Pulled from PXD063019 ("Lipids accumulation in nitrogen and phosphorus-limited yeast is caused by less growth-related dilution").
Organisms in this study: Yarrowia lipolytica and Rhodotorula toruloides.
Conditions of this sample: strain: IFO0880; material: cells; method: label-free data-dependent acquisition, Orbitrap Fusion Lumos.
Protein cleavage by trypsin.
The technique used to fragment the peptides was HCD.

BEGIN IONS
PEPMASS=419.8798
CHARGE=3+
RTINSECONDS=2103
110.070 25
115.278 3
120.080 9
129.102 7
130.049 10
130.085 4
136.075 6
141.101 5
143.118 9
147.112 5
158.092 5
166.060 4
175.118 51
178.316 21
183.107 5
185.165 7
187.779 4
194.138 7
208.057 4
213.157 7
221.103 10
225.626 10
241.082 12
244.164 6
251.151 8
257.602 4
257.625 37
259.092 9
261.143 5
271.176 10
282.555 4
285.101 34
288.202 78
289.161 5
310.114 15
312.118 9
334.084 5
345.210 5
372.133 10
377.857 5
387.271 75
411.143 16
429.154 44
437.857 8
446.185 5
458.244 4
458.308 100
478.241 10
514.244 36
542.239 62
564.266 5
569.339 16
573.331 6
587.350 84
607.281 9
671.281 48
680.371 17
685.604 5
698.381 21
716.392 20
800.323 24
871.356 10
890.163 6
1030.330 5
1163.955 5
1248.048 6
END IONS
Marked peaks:
- 110.070: immonium H
- 158.092: y1-NH3
- 175.118: y1
- 194.138: y3++
- 221.103: b2-CH4SO
- 241.082: internal-EE-H2O
- 259.092: internal-EE
- 271.176: y2-NH3
- 285.101: b2
- 288.202: y2
- 372.133: b3
- 387.271: y3
- 411.143: b4-H2O
- 429.154: b4
- 458.308: y4
- 478.241: b5-CH4SO
- 514.244: a5
- 542.239: b5
- 569.339: y5-H2O
- 587.350: y5
- 607.281: b6-CH4SO
- 671.281: b6
- 698.381: y6-H2O
- 716.392: y6
- 800.323: b7
- 871.356: b8
Rank 1: M(+15.99)HSGIEEAVIR (high)
PTMs: oxidation on M1
Formula: C52H88N16O18S
Error: -0.6 ppm
Explained intensity: 73%
Cleavages seen: 9 of 10
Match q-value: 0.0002
Precursor neutral mass: 1256.618 Da
Order not fixed by the main ion series: M1-H2